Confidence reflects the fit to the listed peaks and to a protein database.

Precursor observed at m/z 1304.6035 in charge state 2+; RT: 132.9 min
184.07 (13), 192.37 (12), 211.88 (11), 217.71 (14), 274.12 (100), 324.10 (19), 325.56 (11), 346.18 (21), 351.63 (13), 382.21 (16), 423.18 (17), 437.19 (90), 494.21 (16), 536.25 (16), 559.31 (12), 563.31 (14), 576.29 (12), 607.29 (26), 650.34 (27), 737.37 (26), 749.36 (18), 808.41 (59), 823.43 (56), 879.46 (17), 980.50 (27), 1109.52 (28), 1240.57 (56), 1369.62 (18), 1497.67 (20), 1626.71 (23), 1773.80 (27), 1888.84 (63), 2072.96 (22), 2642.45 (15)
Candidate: LC[+57.0215]YVALDFEQEMETAASSSSLEK (confidence 99%)
Chemical formula: C111H174N26O42S2 | Theoretical neutral mass: 2607.1720 Da | Precursor mass error: +7.8 ppm | Explained intensity: 74% | Order not fixed by the main ion series: L1-C2, S19-K23
Peak identities: 563.31 = y5 | 650.34 = y6 | 737.37 = y7 | 808.41 = y8 | 879.46 = y9 | 980.50 = y10 | 1109.52 = y11 | 1240.57 = y12 | 1369.62 = y13 | 1497.67 = y14 | 1626.71 = y15 | 1773.80 = y16 | 1888.84 = y17 | 2072.96 = y19 | 274.12 = b2 | 437.19 = b3 | 536.25 = b4 | 607.29 = b5 | 324.10 = internal C[+57.0215]Y | 494.21 = internal C[+57.0215]YVA

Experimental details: Organism: Nematostella vectensis. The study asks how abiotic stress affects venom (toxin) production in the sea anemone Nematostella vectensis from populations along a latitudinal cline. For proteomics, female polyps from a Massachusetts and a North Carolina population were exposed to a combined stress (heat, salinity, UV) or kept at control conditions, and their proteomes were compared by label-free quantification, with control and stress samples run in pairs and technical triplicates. Cleavage enzyme: trypsin. Instrument: Q Exactive (fragmentation by HCD).